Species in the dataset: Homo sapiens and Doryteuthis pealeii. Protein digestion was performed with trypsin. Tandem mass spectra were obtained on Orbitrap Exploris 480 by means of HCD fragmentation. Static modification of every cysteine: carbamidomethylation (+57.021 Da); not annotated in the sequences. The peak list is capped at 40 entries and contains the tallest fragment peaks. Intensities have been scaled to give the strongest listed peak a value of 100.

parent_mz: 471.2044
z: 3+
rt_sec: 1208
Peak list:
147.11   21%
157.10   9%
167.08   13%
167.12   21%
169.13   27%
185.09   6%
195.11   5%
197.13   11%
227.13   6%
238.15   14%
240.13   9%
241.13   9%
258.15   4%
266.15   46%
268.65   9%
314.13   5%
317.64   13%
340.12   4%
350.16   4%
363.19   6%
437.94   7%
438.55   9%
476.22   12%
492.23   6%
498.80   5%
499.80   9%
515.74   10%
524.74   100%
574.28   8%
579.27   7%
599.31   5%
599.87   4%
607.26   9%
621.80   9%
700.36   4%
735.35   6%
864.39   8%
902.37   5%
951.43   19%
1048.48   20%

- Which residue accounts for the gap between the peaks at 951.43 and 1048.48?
  Gap: 97.05 | Match: proline (P) | Residue mass: 97.05

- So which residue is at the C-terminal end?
  Lysine, written K.

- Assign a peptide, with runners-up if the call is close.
  S[Phospho]PVPSEKDESEK, confident

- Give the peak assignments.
  147.11: y1 | 157.10: internal PS-28 | 167.08: b2-98 | 169.13: internal PV-28 | 185.09: internal PS | 197.13: internal PV | 258.15: y2-18 | 266.15: b3-98 | 314.13: internal PSE | 350.16: y9^3+ | 363.19: y3 | 438.55: precursor-98^3+ | 476.22: y8^2+ | 492.23: y4 | 515.74: y9-18^2+ | 524.74: y9^2+ | 574.28: y10^2+ | 579.27: b6-98 | 607.26: y5 | 735.35: y6 | 864.39: y7 | 902.37: b8-18 | 951.43: y8 | 1048.48: y9